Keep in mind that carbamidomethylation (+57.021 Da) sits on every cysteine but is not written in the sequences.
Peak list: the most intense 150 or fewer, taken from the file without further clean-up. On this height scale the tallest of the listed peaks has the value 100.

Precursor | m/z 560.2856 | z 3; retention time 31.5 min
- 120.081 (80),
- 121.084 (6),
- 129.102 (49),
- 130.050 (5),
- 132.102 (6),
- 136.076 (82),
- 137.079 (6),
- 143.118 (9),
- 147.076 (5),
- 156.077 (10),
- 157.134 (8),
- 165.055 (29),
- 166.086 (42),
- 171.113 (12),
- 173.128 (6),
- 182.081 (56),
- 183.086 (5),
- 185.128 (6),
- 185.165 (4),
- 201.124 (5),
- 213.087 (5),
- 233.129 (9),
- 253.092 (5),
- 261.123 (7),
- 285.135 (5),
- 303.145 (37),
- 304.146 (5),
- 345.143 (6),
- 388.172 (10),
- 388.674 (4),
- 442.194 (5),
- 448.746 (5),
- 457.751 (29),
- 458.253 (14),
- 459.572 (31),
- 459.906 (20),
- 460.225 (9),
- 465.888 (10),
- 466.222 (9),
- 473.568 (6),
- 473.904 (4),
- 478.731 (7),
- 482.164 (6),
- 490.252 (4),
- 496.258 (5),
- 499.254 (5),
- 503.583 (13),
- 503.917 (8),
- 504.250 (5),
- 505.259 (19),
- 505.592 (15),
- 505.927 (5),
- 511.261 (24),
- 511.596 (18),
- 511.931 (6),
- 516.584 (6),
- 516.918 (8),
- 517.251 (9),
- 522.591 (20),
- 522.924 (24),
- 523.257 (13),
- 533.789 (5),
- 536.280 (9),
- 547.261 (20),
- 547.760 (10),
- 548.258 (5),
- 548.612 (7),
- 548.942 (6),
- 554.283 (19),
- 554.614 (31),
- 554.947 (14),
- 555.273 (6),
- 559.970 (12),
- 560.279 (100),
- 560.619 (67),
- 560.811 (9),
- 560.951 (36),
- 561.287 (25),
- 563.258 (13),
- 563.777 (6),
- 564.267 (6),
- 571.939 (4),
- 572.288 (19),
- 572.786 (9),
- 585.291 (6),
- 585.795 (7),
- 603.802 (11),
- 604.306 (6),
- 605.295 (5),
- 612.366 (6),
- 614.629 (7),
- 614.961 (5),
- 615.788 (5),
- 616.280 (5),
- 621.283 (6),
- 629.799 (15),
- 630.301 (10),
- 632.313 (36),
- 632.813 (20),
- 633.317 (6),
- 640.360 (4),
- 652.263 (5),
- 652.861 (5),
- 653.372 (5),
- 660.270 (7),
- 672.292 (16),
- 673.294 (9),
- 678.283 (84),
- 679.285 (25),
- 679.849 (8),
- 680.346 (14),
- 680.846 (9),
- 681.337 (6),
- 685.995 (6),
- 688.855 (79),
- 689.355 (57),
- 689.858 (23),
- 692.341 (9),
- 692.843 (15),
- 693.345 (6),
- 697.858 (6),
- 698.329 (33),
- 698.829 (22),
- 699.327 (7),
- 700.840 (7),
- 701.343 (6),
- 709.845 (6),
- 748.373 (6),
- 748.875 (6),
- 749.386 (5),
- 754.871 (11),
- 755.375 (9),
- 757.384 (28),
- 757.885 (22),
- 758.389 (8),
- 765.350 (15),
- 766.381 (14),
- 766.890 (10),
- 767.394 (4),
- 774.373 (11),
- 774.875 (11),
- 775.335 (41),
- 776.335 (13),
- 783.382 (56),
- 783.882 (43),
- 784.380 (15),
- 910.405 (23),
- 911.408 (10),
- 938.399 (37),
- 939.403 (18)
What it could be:
1) LGLHDNDRRLADHF (0.99)
Formula: C72H111N25O22
Intensity explained: 44%
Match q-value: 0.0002
Observed mass: 1677.835 Da
Residues whose order the peaks leave open: N6-D7, R8-D12
Fragment ions:
m/z 120.081: Imm-F
m/z 688.855: b12++
m/z 689.355: b12++ M+1
m/z 783.382: y13++
m/z 783.882: y13++ M+1
m/z 166.086: y1+
m/z 303.145: y2+
m/z 632.313: b6-H2O+
m/z 698.329: y11++
m/z 554.614: precursor-NH3+++
m/z 457.751: y7++
m/z 757.384: b13++
m/z 522.924: y13+++ M+1
m/z 689.858: b12++ M+2
m/z 757.885: b13++ M+1
m/z 698.829: y11++ M+1
m/z 522.591: y13+++
m/z 554.283: precursor-H2O+++
m/z 572.288: y9++
m/z 629.799: y10++
m/z 784.380: y13++ M+2
m/z 765.350: b7+
m/z 458.253: y7++ M+1
m/z 680.346: b12-NH3++
m/z 554.947: precursor-NH3+++ M+1
m/z 503.583: y12+++
m/z 523.257: y13+++ M+2
m/z 171.113: b2+
m/z 774.875: y13-NH3++
m/z 754.871: y12++
m/z 774.373: y13-H2O++
m/z 630.301: y10++ M+1
m/z 465.888: y11+++
m/z 572.786: y9++ M+1
m/z 466.222: y11+++ M+1
m/z 143.118: a2+
m/z 680.846: b12-NH3++ M+1
m/z 536.280: b5+
m/z 755.375: y12++ M+1
m/z 157.134: int. LA-CO
m/z 758.389: b13++ M+2
m/z 503.917: y12+++ M+1
m/z 679.849: b12-H2O++
m/z 699.327: y11++ M+2
m/z 621.283: y10-NH3++
m/z 748.875: b13-NH3++
m/z 633.317: b6-H2O+ M+1
m/z 748.373: b13-H2O++
m/z 482.164: int. HDND
m/z 185.128: int. LA
m/z 121.084: Imm-F M+1
m/z 563.777: y9-NH3++
m/z 448.746: y7-H2O++
m/z 504.250: y12+++ M+2
m/z 253.092: int. HD
m/z 285.135: y2-H2O+
m/z 304.146: y2+ M+1

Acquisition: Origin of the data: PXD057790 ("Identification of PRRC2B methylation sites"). Sampled organism(s): Homo sapiens. Sample conditions: strain: HEK 293T; extract: chymotrypsin digest. The protease used was chymotrypsin. Fragmentation by HCD; spectra measured on Q Exactive.